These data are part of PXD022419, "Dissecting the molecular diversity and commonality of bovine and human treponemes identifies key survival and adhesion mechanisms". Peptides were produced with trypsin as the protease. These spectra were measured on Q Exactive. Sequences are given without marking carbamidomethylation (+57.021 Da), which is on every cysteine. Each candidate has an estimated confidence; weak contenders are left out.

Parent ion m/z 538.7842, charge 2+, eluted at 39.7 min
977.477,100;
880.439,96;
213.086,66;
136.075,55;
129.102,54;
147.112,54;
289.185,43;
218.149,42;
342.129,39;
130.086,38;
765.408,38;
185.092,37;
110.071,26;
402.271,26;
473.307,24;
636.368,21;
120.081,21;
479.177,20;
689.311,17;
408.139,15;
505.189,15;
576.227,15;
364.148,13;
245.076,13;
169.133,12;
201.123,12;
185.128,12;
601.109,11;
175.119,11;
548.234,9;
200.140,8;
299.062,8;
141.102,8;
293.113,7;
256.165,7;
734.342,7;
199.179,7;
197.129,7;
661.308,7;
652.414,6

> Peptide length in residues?
It contains 10 residues.

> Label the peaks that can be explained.
147.112 = y1 +K, 218.149 = y2 +A, 289.185 = y3 +A, 402.271 = y4 +L, 473.307 = y5 +A, 636.368 = y6 +Y, 765.408 = y7 +E, 880.439 = y8 +D, 977.477 = y9 +P, 197.129 = b2 +VP, 129.102 = y1-H2O, 130.086 = y1-NH3, 200.140 = y2-H2O, 201.123 = y2-NH3, 169.133 = a2, 185.092 = int(PD-CO), 185.128 = int(AL), 213.086 = int(PD), 245.076 = int(DE), 256.165 = int(ALA), 293.113 = int(EY), 342.129 = int(PDE), 364.148 = int(EYA), 408.139 = int(DEY), 479.177 = int(DEYA), 505.189 = int(PDEY), 576.227 = int(PDEYA), 689.311 = int(PDEYAL), 136.075 = Imm-Y

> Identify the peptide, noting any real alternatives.
VPDEYALAAK [confident, 99%]

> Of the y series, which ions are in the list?
y1, y2, y3, y4, y5, y6, y7, y8 and y9.

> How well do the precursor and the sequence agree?
The computed m/z is 538.7848; the error is therefore -1.0 ppm.